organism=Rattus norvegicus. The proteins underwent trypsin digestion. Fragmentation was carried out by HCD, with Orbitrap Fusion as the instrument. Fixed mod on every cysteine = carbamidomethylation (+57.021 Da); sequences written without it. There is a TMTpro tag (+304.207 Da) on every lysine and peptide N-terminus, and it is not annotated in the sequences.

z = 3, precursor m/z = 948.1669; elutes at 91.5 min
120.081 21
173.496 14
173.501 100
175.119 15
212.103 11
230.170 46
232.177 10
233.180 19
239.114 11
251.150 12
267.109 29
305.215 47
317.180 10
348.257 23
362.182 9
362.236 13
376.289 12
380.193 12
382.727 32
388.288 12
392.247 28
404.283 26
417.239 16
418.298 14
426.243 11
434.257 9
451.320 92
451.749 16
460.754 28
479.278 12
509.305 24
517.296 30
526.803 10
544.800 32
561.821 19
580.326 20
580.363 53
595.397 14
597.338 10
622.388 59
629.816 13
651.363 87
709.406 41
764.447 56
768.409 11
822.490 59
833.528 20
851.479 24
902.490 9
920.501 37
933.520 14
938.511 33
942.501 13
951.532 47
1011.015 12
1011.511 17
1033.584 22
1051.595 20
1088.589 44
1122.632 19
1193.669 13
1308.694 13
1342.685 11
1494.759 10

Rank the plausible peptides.
SSTAISSIAADGEFLHELEEK
Estimated probability: 99%

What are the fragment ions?
ion	m/z
y1+ +K	451.320
y2+ +E	580.363
y3+ +E	709.406
y4+ +L	822.490
y5+ +E	951.532
y6+ +H	1088.589
y6++	544.800
b1+ +S	392.247
b2+ +S	479.278
b3+ +T	580.326
b4+ +A	651.363
b5+ +I	764.447
b6+ +S	851.479
b7+ +S	938.511
b8+ +I	1051.595
b9+ +A	1122.632
b10+ +A	1193.669
b11+ +D	1308.694
b13+ +GE	1494.759
b17++	1011.015
y5-H2O+	933.520
b7-H2O+	920.501
b8-H2O+	1033.584
precursor-NH3+++	942.501
internal HE-CO	239.114
internal LH	251.150
internal HE	267.109
internal LHE-H2O	362.182
internal LHE	380.193
imm(F)	120.081
tag ion	305.215
b17++ isotope	1011.511

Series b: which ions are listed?
b1, b2, b3, b4, b5, b6, b7, b8, b9, b10, b11, b13 and b17.

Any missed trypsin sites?
Missed cleavages: none.

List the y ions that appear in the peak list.
y1, y2, y3, y4, y5 and y6.

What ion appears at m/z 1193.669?
Peak at m/z 1193.669, assigned b10+: the first 10 residues (SSTAISSIAA), charge 1+.